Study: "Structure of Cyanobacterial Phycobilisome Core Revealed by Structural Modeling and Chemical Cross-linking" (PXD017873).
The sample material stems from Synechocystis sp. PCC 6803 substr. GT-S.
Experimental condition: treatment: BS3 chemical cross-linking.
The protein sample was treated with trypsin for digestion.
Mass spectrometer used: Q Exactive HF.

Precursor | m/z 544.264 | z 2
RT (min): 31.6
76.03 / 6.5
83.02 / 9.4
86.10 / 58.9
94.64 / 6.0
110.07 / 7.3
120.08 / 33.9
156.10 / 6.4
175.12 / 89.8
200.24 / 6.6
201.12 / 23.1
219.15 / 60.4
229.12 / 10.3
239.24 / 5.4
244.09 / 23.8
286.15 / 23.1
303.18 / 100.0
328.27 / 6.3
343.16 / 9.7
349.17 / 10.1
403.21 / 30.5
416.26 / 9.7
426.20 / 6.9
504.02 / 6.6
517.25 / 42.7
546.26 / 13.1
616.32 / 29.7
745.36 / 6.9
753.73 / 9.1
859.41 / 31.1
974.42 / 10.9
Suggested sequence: LDNEVNPMR (0.99)
Chemical formula: C44H74N14O16S | Theoretical neutral mass: 1086.5128 Da | Explained intensity: 53% | From protein: Glutamine synthetase (glnA, P77961) | Location: 451-459 | Neutral mass: 1086.513 Da | Order not shown by the fragments: P7-M8
Peak identities: [(175.12, "y1"), (86.10, "immonium L/I"), (517.25, "y4"), (859.41, "y7"), (403.21, "y3"), (616.32, "y5"), (244.09, "int NE"), (201.12, "a2"), (974.42, "y8"), (229.12, "b2"), (343.16, "b3"), (745.36, "y6")]